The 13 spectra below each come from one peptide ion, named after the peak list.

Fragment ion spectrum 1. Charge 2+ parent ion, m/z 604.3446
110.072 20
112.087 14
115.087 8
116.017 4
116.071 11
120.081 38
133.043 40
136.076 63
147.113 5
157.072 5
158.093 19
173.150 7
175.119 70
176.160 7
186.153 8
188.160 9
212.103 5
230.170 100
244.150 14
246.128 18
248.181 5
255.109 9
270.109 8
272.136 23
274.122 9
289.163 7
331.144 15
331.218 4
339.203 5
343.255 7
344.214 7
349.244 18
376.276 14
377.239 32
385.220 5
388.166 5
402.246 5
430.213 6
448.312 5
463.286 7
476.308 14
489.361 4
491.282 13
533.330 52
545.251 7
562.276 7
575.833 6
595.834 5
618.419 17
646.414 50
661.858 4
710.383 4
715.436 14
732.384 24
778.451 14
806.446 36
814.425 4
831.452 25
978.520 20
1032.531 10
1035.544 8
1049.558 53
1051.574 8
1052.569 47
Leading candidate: (tmt)-FVGIC(cam)INR (confident, 99%)
Mods: a TMT 6/10/11-plex tag on the N-terminus and carbamidomethylation on C5
Protein: Large ribosomal subunit protein bL19m (mRpL19, Q9VHN6)
Protein's organism: Drosophila melanogaster
Residues the ladder does not order: none
Annotated peaks: 175.119: y1 | 289.163: y2 | 402.246: y3 | 562.276: y4 | 732.384: y6 | 831.452: y7 | 377.239: b1 | 476.308: b2 | 533.330: b3 | 646.414: b4 | 806.446: b5 | 158.093: y1-NH3 | 272.136: y2-NH3 | 385.220: y3-NH3 | 545.251: y4-NH3 | 814.425: y7-NH3 | 349.244: a1 | 448.312: a2 | 618.419: a4 | 778.451: a5 | 595.834: prec-NH3 2+ | 246.128: int IC(cam)-CO | 274.122: int IC(cam) | 331.144: int GIC(cam) | 388.166: int C(cam)IN | 430.213: int VGIC(cam) | 112.087: Imm-R-NH3 | 120.081: Imm-F | 133.043: Imm-C(cam) | 230.170: whole tag

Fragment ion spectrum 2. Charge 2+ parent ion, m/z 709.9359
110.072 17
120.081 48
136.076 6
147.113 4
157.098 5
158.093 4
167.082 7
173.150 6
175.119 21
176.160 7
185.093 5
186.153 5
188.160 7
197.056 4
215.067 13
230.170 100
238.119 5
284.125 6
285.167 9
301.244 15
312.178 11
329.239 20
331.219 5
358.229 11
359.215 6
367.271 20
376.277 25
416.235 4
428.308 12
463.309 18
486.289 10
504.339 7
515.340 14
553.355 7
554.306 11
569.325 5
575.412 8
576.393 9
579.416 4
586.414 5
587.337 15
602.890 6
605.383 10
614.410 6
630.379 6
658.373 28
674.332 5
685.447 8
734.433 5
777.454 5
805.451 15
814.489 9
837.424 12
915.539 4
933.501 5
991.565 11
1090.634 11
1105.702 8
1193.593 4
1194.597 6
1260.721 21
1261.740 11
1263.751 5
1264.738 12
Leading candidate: (tmt)-VVSVAETQK(tmt) (confident, 99%)
Mods: a TMT 6/10/11-plex tag on the N-terminus and a TMT 6/10/11-plex tag on K9
Protein: RH04289p (SdhC, Q8MYW1)
Protein's organism: Drosophila melanogaster
Residues the ladder does not order: none
Annotated peaks: 376.277: y1 | 504.339: y2 | 605.383: y3 | 734.433: y4 | 991.565: y7 | 1090.634: y8 | 329.239: b1 | 428.308: b2 | 515.340: b3 | 614.410: b4 | 685.447: b5 | 814.489: b6 | 915.539: b7 | 301.244: a1 | 586.414: a4 | 230.170: whole tag

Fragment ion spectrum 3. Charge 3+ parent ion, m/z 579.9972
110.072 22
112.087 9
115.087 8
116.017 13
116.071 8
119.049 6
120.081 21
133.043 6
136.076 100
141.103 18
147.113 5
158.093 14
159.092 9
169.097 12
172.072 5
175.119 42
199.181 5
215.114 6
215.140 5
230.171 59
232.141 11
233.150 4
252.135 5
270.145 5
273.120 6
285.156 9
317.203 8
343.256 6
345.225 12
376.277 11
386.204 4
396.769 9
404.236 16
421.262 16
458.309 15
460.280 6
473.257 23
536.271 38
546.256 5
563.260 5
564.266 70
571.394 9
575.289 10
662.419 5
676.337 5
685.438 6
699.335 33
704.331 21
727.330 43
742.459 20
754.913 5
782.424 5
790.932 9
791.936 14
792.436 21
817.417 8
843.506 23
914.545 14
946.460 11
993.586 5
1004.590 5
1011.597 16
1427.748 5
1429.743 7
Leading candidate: (tmt)-SEEEIEIFK(tmt)R (confident, 99%)
Mods: a TMT 6/10/11-plex tag on the N-terminus and a TMT 6/10/11-plex tag on K9
Protein: ATP-dependent helicase brm (brm, P25439)
Protein's organism: Drosophila melanogaster
Residues the ladder does not order: I7-K9
Annotated peaks: 175.119: y1 | 396.769: y4 2+ | 317.203: b1 | 575.289: b3 | 704.331: b4 | 817.417: b5 | 946.460: b6 | 158.093: y1-NH3 | 662.419: y3-NH3 | 676.337: a4 | 112.087: Imm-R-NH3 | 120.081: Imm-F | 230.171: whole tag

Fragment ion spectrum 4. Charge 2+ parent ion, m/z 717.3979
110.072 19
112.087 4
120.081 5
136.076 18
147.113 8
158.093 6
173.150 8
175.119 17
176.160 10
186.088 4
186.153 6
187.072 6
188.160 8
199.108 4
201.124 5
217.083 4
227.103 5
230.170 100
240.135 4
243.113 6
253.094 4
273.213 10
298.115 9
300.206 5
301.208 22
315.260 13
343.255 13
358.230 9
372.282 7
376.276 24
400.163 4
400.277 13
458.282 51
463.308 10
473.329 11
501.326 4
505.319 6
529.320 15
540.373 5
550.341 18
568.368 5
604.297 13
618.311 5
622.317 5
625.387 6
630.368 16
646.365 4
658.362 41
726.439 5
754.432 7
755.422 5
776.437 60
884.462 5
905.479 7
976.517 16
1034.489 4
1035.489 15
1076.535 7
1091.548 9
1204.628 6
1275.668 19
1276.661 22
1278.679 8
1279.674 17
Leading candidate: (tmt)-LDAEPESSK(tmt) (confident, 99%)
Mods: a TMT 6/10/11-plex tag on the N-terminus and a TMT 6/10/11-plex tag on K9
Protein: D.melanogaster coding region cloned by GAL4 enhancer trap line (Chchd3, Q24269)
Protein's organism: Drosophila melanogaster
Residues the ladder does not order: none
Annotated peaks: 376.276: y1 | 463.308: y2 | 550.341: y3 | 776.437: y5 | 905.479: y6 | 976.517: y7 | 1091.548: y8 | 343.255: b1 | 458.282: b2 | 529.320: b3 | 658.362: b4 | 755.422: b5 | 884.462: b6 | 315.260: a1 | 501.326: a3 | 630.368: a4 | 230.170: whole tag

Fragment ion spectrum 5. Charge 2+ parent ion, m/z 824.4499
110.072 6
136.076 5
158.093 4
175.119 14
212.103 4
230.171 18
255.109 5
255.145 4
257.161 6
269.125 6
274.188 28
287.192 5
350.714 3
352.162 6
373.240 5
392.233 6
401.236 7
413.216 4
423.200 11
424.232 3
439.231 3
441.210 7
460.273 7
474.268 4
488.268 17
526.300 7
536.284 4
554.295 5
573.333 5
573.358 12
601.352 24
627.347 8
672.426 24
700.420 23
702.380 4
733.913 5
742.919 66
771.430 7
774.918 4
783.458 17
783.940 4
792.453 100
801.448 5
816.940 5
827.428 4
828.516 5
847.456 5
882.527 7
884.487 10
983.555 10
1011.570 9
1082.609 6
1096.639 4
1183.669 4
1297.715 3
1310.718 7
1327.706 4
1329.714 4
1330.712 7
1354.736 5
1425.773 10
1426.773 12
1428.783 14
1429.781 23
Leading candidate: (tmt)-GNSIVM(ox)VEALDRV (confident, 99%)
Mods: a TMT 6/10/11-plex tag on the N-terminus and oxidation on M6
Protein: Probable small nuclear ribonucleoprotein G (SNRPG, Q9VXE0)
Protein's organism: Drosophila melanogaster
Residues the ladder does not order: A9-D11, R12-V13
Annotated peaks: 274.188: y2 | 573.333: y5 | 702.380: y6 | 801.448: y7 | 287.192: b1 | 401.236: b2 | 488.268: b3 | 601.352: b4 | 700.420: b5 | 847.456: b6 | 257.161: y2-NH3 | 884.487: y8-CH4SO | 983.555: y9-CH4SO | 1096.639: y10-CH4SO | 1183.669: y11-CH4SO | 1297.715: y12-CH4SO | 783.458: b6-CH4SO | 882.527: b7-CH4SO | 1011.570: b8-CH4SO | 1082.609: b9-CH4SO | 1310.718: b11-CH4SO | 373.240: a2 | 460.273: a3 | 573.358: a4 | 672.426: a5 | 792.453: prec-CH4SO 2+ | 230.171: whole tag

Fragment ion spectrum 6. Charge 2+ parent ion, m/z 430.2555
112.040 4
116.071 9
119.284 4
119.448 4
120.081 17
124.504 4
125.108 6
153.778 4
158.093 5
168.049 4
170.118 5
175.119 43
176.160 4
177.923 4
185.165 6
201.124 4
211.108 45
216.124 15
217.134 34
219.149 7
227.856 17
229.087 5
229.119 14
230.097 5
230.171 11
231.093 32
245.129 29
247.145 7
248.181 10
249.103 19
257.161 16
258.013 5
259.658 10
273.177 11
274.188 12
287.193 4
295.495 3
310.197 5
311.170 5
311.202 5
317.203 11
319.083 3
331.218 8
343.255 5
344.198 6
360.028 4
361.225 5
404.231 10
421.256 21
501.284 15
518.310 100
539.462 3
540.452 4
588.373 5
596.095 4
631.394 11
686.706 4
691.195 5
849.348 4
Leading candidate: (ac)-SVLPFVR (confident, 99%)
Mods: acetylation on the N-terminus
Protein: Protein flightless-1 (fliI, Q24020)
Protein's organism: Drosophila melanogaster
Residues the ladder does not order: S1-V2
Annotated peaks: 175.119: y1 | 274.188: y2 | 421.256: y3 | 518.310: y4 | 259.658: y4 2+ | 631.394: y5 | 229.119: b2 | 158.093: y1-NH3 | 257.161: y2-NH3 | 404.231: y3-NH3 | 501.284: y4-NH3 | 211.108: b2-H2O | 201.124: a2 | 217.134: int PF-CO | 219.149: int FV-CO | 245.129: int PF | 247.145: int FV | 344.198: int PFV | 120.081: Imm-F

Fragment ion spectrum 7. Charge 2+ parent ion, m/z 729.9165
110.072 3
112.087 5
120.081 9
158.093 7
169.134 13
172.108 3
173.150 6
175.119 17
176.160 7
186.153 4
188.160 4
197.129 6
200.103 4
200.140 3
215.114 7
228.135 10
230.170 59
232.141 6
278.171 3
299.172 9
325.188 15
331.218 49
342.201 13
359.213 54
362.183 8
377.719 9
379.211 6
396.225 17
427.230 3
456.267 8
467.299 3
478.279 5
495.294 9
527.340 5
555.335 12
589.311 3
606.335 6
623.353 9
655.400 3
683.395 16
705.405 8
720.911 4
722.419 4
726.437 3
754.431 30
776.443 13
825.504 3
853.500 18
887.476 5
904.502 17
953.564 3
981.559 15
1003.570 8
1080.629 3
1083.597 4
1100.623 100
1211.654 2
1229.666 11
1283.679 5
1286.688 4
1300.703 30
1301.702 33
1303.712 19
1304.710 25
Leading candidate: (tmt)-EPVQAVQVFGR (confident, 99%)
Mods: a TMT 6/10/11-plex tag on the N-terminus
Protein: Small ribosomal subunit protein uS9 (RpS16, Q9W237)
Protein's organism: Drosophila melanogaster
Residues the ladder does not order: none
Annotated peaks: 175.119: y1 | 232.141: y2 | 379.211: y3 | 478.279: y4 | 606.335: y5 | 705.405: y6 | 776.443: y7 | 904.502: y8 | 1003.570: y9 | 1100.623: y10 | 359.213: b1 | 456.267: b2 | 555.335: b3 | 683.395: b4 | 754.431: b5 | 853.500: b6 | 981.559: b7 | 1080.629: b8 | 158.093: y1-NH3 | 215.114: y2-NH3 | 362.183: y3-NH3 | 589.311: y5-NH3 | 887.476: y8-NH3 | 1083.597: y10-NH3 | 331.218: a1 | 527.340: a3 | 655.400: a4 | 726.437: a5 | 825.504: a6 | 953.564: a7 | 720.911: prec-H2O 2+ | 169.134: int PV-CO | 172.108: int QA-CO | 197.129: int PV | 200.103: int QA | 200.140: int VQ-CO | 228.135: int VQ | 299.172: int VQA | 325.188: int PVQ | 396.225: int PVQA | 427.230: int QAVQ | 495.294: int PVQAV | 623.353: int PVQAVQ | 112.087: Imm-R-NH3 | 120.081: Imm-F | 230.170: whole tag

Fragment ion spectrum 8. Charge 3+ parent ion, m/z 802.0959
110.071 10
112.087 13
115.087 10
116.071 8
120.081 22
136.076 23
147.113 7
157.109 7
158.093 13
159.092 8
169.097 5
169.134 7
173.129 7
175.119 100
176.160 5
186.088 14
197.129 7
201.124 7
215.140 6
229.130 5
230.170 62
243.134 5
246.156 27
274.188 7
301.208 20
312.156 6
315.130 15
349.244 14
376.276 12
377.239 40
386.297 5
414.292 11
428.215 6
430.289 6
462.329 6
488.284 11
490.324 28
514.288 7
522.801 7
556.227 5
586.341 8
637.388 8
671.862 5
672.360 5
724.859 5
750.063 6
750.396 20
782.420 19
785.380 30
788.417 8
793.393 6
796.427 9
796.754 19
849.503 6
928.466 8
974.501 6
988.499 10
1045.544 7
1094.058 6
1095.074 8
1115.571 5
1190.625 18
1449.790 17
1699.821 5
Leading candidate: (tmt)-FLPVDEDTVDRLSEEVRR (fairly confident, 90%)
Mods: a TMT 6/10/11-plex tag on the N-terminus
Protein: Carbonic anhydrase (CAHbeta, Q9VHJ5)
Protein's organism: Drosophila melanogaster
Residues the ladder does not order: P3-D7, T8-D10, R11-E15, V16-R17
Annotated peaks: 175.119: y1 | 430.289: y3 | 522.801: y8 2+ | 377.239: b1 | 490.324: b2 | 1045.544: b7 | 157.109: y1-H2O | 158.093: y1-NH3 | 514.288: y8-NH3 2+ | 671.862: y11-NH3 2+ | 349.244: a1 | 462.329: a2 | 796.427: prec-NH3 3+ | 312.156: int PVD | 556.227: int PVDED | 112.087: Imm-R-NH3 | 120.081: Imm-F | 230.170: whole tag | 672.360: y11-NH3 2+ M+1

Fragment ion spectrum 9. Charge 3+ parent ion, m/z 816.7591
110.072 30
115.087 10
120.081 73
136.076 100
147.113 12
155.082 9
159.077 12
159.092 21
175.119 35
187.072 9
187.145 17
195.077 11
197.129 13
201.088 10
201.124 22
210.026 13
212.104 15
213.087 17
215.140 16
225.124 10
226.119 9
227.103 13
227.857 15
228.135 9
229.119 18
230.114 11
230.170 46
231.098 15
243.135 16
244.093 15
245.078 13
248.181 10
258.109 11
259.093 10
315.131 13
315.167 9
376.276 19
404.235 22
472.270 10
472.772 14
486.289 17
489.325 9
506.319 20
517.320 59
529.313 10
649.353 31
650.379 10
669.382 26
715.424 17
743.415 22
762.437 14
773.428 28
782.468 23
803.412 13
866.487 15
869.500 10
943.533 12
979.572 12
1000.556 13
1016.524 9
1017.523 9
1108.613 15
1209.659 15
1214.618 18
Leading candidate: (tmt)-YLYLSTEDYAQVANLNSVR (fairly confident, 90%)
Mods: a TMT 6/10/11-plex tag on the N-terminus
Protein: Acetyl-CoA carboxylase, isoform A (Acc, A1Z784)
Protein's organism: Drosophila melanogaster
Residues the ladder does not order: Y1-L2, T6-D8, Y9-A10, Q11-V12, A13-V18
Annotated peaks: 175.119: y1 | 773.428: y7 | 1000.556: y9 | 506.319: b2 | 669.382: b3 | 782.468: b4 | 869.500: b5 | 1214.618: b8 | 315.167: int LNS | 136.076: Imm-Y | 230.170: whole tag

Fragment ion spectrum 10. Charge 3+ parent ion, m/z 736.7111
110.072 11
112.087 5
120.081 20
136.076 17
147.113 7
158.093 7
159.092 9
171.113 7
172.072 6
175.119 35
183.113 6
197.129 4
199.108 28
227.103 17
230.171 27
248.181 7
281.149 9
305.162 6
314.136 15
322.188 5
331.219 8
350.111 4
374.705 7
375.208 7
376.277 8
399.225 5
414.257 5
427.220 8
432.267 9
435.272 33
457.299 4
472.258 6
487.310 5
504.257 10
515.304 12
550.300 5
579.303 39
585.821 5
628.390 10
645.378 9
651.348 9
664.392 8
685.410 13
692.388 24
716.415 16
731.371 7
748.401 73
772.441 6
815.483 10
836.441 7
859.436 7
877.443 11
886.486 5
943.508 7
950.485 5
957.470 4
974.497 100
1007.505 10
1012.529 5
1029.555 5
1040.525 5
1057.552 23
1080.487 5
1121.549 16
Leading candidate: (tmt)-TTM(ox)LGSNGNIPEPTDLFR (confident, 99%)
Mods: a TMT 6/10/11-plex tag on the N-terminus and oxidation on M3
Protein: NAD kinase 2, mitochondrial (Nadk2, A0A0B4KEG0)
Protein's organism: Drosophila melanogaster
Residues the ladder does not order: G5-S6
Annotated peaks: 175.119: y1 | 322.188: y2 | 435.272: y3 | 550.300: y4 | 651.348: y5 | 748.401: y6 | 374.705: y6 2+ | 877.443: y7 | 974.497: y8 | 331.219: b1 | 432.267: b2 | 579.303: b3 | 692.388: b4 | 836.441: b6 | 950.485: b7 | 1007.505: b8 | 1121.549: b9 | 158.093: y1-NH3 | 305.162: y2-NH3 | 731.371: y6-NH3 | 859.436: y7-H2O | 957.470: y8-NH3 | 414.257: b2-H2O | 515.304: b3-CH4SO | 628.390: b4-CH4SO | 685.410: b5-CH4SO | 772.441: b6-CH4SO | 886.486: b7-CH4SO | 943.508: b8-CH4SO | 1057.552: b9-CH4SO | 664.392: a4 | 171.113: int LG | 172.072: int NG | 199.108: int PT | 227.103: int PE | 314.136: int PTD | 427.220: int PTDL | 112.087: Imm-R-NH3 | 120.081: Imm-F | 230.171: whole tag

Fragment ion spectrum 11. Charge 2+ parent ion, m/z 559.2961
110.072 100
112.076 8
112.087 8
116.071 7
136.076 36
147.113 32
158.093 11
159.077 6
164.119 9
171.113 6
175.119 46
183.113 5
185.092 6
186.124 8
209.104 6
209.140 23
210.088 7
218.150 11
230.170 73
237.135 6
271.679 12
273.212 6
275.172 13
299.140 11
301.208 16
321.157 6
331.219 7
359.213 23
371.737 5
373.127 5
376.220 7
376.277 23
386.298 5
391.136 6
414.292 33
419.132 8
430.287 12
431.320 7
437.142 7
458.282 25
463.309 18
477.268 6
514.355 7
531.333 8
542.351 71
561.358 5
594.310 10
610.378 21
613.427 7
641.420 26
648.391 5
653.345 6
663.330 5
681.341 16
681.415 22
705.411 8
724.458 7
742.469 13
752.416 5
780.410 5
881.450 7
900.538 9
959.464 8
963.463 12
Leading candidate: (tmt)-YSNSVYR (fairly confident, 90%)
Mods: a TMT 6/10/11-plex tag on the N-terminus
Protein: B-related factor 1 (Brf, Q9NB72)
Protein's organism: Drosophila melanogaster
Residues the ladder does not order: Y1-N3
Annotated peaks: 175.119: y1 | 594.310: b3 | 681.341: b4 | 780.410: b5 | 158.093: y1-NH3 | 321.157: y2-NH3 | 663.330: b4-H2O | 653.345: a4 | 752.416: a5 | 112.087: Imm-R-NH3 | 136.076: Imm-Y | 230.170: whole tag

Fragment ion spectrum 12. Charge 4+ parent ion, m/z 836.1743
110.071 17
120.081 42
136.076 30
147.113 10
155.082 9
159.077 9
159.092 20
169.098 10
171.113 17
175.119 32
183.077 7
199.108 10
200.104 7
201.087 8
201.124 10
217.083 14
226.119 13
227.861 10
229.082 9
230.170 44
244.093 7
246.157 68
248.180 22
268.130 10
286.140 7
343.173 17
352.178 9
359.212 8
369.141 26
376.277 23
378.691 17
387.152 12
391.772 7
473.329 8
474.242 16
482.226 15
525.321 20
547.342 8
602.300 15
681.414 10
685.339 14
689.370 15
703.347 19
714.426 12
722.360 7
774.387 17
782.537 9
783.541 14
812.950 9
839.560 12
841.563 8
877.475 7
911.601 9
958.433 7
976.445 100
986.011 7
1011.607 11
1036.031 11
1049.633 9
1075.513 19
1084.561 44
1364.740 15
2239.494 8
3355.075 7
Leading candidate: (tmt)-EDQTASDVVPTSEEFLAEDAK(tmt)LFDAR (confident, 99%)
Mods: a TMT 6/10/11-plex tag on the N-terminus and a TMT 6/10/11-plex tag on K21
Protein: leucine--tRNA ligase (LeuRS-m, Q9VZ82)
Protein's organism: Drosophila melanogaster
Residues the ladder does not order: S6-D7, T11-E13, F15-L16, A17-D19, A20-D24
Annotated peaks: 175.119: y1 | 246.157: y2 | 1049.633: y7 | 525.321: y7 2+ | 1364.740: y10 | 812.950: y12 2+ | 877.475: y13 2+ | 1036.031: y16 2+ | 1084.561: y17 2+ | 359.212: b1 | 474.242: b2 | 602.300: b3 | 703.347: b4 | 774.387: b5 | 976.445: b7 | 1075.513: b8 | 343.173: y3-H2O | 685.339: b4-H2O | 958.433: b7-H2O | 159.077: int AS | 171.113: int PT-CO | 183.077: int AE-H2O | 199.108: int PT | 201.087: int AE | 217.083: int SE | 244.093: int DQ | 268.130: int PTS-H2O | 286.140: int PTS | 387.152: int AEDA | 120.081: Imm-F | 230.170: whole tag

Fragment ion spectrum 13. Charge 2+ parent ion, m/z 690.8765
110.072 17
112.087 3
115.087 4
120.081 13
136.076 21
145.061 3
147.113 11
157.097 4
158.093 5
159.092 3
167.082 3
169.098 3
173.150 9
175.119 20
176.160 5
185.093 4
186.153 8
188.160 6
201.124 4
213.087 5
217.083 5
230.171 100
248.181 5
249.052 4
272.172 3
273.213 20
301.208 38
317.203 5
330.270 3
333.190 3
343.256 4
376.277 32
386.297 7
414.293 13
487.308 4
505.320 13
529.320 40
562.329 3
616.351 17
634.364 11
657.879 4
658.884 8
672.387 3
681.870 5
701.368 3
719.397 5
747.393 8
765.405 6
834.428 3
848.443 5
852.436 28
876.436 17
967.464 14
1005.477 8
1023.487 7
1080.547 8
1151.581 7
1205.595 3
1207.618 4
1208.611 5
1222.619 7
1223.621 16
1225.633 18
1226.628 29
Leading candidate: (tmt)-AIDSMEEK(tmt) (confident, 99%)
Mods: a TMT 6/10/11-plex tag on the N-terminus and a TMT 6/10/11-plex tag on K8
Protein: ATP-dependent helicase brm (brm, P25439)
Protein's organism: Drosophila melanogaster
Residues the ladder does not order: none
Annotated peaks: 376.277: y1 | 505.320: y2 | 634.364: y3 | 765.405: y4 | 852.436: y5 | 967.464: y6 | 1080.547: y7 | 301.208: b1 | 414.293: b2 | 529.320: b3 | 616.351: b4 | 747.393: b5 | 876.436: b6 | 1005.477: b7 | 487.308: y2-H2O | 834.428: y5-H2O | 273.213: a1 | 386.297: a2 | 719.397: a5 | 848.443: a6 | 681.870: prec-H2O 2+ | 230.171: whole tag

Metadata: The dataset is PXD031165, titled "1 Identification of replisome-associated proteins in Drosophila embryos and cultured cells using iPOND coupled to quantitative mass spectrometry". Origin (species): Drosophila melanogaster. Sample conditions: extract: iPOND streptavidin pull-down of EdU-labelled nascent chromatin; multiplexed conditions: EdU pulse and thymidine chase replicates. Proteins were subjected to digestion with trypsin. Fragmentation: HCD.